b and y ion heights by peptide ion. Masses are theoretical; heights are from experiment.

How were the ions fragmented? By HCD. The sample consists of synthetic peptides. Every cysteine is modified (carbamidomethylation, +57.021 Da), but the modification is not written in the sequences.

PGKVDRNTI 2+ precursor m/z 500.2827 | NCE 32
132.102 50 y1+
155.081 130 b2+
233.150 40 y2+
283.176 200 b3+
382.245 150 b4+
384.212 80 b7++
423.246 320 y7++
434.735 270 b8++
451.756 360 y8++
497.272 60 b5+
503.294 190 y4+
618.321 500 y5+
653.373 30 b6+
717.389 999 y6+
767.416 50 b7+
845.484 250 y7+
868.464 30 b8+
902.505 929 y8+

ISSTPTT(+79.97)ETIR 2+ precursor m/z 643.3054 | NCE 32
175.119 240 y1+
201.123 639 b2+
288.203 140 y2+
389.203 30 b4+
389.251 240 y3+
449.208 999 y7++
499.731 170 y8++
518.293 210 y4+
897.408 979 y7+
998.455 100 y8+
1085.487 190 y9+
1172.520 200 y10+

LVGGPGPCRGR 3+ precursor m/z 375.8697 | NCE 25
213.160 40 b2+
400.203 30 y7++
428.714 30 y8++
457.225 999 y9++
506.759 190 y10++

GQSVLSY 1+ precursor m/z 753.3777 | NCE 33
182.081 140 y1+
186.087 899 b2+
269.113 480 y2+
273.119 999 b3+
372.188 280 b4+
382.197 160 y3+
485.272 100 b5+
572.304 80 b6+

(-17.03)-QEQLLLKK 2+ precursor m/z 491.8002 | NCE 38
147.113 220 y1+
241.082 290 b2+
275.208 410 y2+
369.140 999 b3+
388.292 260 y3+
482.225 150 b4+
501.376 240 y4+
595.309 10 b5+
614.460 120 y5+
742.519 20 y6+

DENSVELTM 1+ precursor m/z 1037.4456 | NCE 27
150.058 34 y1+
245.077 448 b2+
251.106 344 y2+
359.120 551 b3+
364.190 69 y3+
446.152 999 b4+
493.233 155 y4+
545.220 500 b5+
592.301 52 y5+
674.263 999 b6+
787.347 344 b7+
888.395 258 b8+

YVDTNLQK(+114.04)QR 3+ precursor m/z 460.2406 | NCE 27
175.119 170 y1+
263.139 250 b2+
273.161 30 y3++
303.178 430 y2+
337.191 30 y4++
378.166 70 b3+
393.733 100 y5++
450.754 120 y6++
479.214 40 b4+
501.278 160 y7++
545.315 949 y3+
558.791 370 y8++
593.257 170 b5+
608.326 170 y9++
673.374 999 y4+
706.341 60 b6+
786.458 290 y5+
834.399 20 b7+
900.501 180 y6+
1001.549 40 y7+

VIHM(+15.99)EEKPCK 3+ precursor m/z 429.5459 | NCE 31
147.113 70 y1+
202.602 10 y3++
213.160 50 b2+
307.143 70 y2+
331.171 10 y5++
350.219 40 b3+
404.196 370 y3+
469.210 80 y7++
532.291 50 y4+
537.739 999 y8++
594.281 220 y9++
626.297 30 b5+
661.334 50 y5+
755.339 10 b6+
790.376 110 y6+
937.412 120 y7+

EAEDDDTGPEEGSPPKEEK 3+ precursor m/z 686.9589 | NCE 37
147.113 90 y1+
201.087 190 b2+
276.155 130 y2+
315.676 10 y5++
330.130 10 b3+
364.203 120 y6++
405.198 70 y3+
407.719 10 y7++
500.751 20 y9++
533.293 60 y4+
560.183 10 b5+
613.799 260 y11++
630.346 230 y5+
642.309 190 y12++
692.833 90 y13++
727.398 999 y6+
750.347 40 y14++
807.860 20 y15++
814.430 120 y7+
833.280 20 b8+
865.374 40 y16++
871.452 350 y8+
1000.495 170 y9+
1129.537 80 y10+
1226.590 110 y11+
1283.611 90 y12+
1384.659 10 y13+

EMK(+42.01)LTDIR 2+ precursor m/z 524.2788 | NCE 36
175.119 130 y1+
261.090 10 b2+
288.203 999 y2+
394.237 10 y6++
403.230 80 y3+
431.196 60 b3+
504.278 310 y4+
617.362 470 y5+
787.467 240 y6+

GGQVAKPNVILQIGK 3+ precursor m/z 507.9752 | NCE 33
115.050 529 b2+
147.113 150 y1+
204.134 460 y2+
243.109 909 b3+
279.684 30 y5++
317.218 519 y3+
336.226 30 y6++
342.177 110 b4+
413.214 90 b5+
426.240 10 b9++
445.277 300 y4+
491.308 689 y9++
539.324 20 b11++
541.309 30 b6+
555.356 450 y10++
558.361 999 y5+
590.874 370 y11++
638.362 10 b7+
640.408 430 y12++
671.445 549 y6+
704.438 20 y13++
752.405 170 b8+
770.513 130 y7+
851.473 170 b9+
884.556 110 y8+
981.609 969 y9+
1109.704 10 y10+

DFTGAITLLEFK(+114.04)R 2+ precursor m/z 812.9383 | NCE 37
175.119 210 y1+
263.103 220 b2+
364.150 70 b3+
417.257 90 y2+
421.172 90 b4+
492.209 250 b5+
564.325 290 y3+
605.293 30 b6+
693.368 350 y4+
706.341 20 b7+
806.452 529 y5+
919.536 390 y6+
1020.584 999 y7+
1133.668 430 y8+
1204.705 130 y9+
1261.726 250 y10+
1362.774 90 y11+